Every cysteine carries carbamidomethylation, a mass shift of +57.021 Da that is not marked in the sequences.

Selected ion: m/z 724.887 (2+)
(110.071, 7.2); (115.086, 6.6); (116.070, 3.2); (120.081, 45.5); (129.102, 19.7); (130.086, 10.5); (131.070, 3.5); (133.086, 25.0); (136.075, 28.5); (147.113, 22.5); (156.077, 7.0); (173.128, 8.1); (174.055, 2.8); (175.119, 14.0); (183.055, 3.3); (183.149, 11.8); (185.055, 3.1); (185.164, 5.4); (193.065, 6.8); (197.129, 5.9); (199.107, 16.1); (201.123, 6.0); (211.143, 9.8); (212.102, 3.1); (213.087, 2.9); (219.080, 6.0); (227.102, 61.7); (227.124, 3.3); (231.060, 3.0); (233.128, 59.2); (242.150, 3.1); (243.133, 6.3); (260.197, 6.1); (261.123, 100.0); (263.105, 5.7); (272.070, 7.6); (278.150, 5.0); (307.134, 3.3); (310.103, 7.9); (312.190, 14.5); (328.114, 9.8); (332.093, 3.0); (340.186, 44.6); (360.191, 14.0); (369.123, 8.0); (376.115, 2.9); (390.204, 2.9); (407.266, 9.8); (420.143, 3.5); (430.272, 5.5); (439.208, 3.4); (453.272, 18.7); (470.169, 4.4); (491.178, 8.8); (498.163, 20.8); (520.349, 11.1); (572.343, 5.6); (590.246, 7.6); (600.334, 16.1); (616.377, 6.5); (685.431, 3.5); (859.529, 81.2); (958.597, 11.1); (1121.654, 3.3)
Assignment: N(deam)DPYVPLELFLK [98%]
Molecular formula: C70H105N13O20
Share of listed intensity explained: 44%
Cleavages seen: 8 of 11
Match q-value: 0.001
Neutral mass: 1447.759 Da
Order not shown by the fragments: N1-D2, P6-E8
Annotated peaks:
(110.071, 7.2) (?); (115.086, 6.6) (?); (116.070, 3.2) (?); (120.081, 45.5) (F immonium); (129.102, 19.7) (y1-H2O); (130.086, 10.5) (y1-NH3); (131.070, 3.5) (?); (133.086, 25.0) (?); (136.075, 28.5) (Y immonium); (147.113, 22.5) (y1); (156.077, 7.0) (?); (173.128, 8.1) (?); (174.055, 2.8) (?); (175.119, 14.0) (?); (183.055, 3.3) (?); (183.149, 11.8) (?); (185.055, 3.1) (?); (185.164, 5.4) (?); (193.065, 6.8) (?); (197.129, 5.9) (?); (199.107, 16.1) (?); (201.123, 6.0) (?); (211.143, 9.8) (?); (212.102, 3.1) (?); (213.087, 2.9) (?); (219.080, 6.0) (?); (227.102, 61.7) (?); (227.124, 3.3) (?); (231.060, 3.0) (b2); (233.128, 59.2) (?); (242.150, 3.1) (?); (243.133, 6.3) (?); (260.197, 6.1) (y2); (261.123, 100.0) (?); (263.105, 5.7) (?); (272.070, 7.6) (?); (278.150, 5.0) (?); (307.134, 3.3) (?); (310.103, 7.9) (b3-H2O); (312.190, 14.5) (?); (328.114, 9.8) (b3); (332.093, 3.0) (?); (340.186, 44.6) (internal PLE); (360.191, 14.0) (internal PYV); (369.123, 8.0) (?); (376.115, 2.9) (?); (390.204, 2.9) (internal ELF); (407.266, 9.8) (y3); (420.143, 3.5) (?); (430.272, 5.5) (y7 2+); (439.208, 3.4) (?); (453.272, 18.7) (internal PLEL); (470.169, 4.4) (?); (491.178, 8.8) (b4); (498.163, 20.8) (?); (520.349, 11.1) (y4); (572.343, 5.6) (?); (590.246, 7.6) (b5); (600.334, 16.1) (internal PLELF); (616.377, 6.5) (?); (685.431, 3.5) (?); (859.529, 81.2) (y7); (958.597, 11.1) (y8); (1121.654, 3.3) (y9)

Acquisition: Organisms in this study: Spodoptera frugiperda and Trichoplusia ni. Proteolysis: trypsin. Charge deconvolution was applied to those fragments whose charge was readable.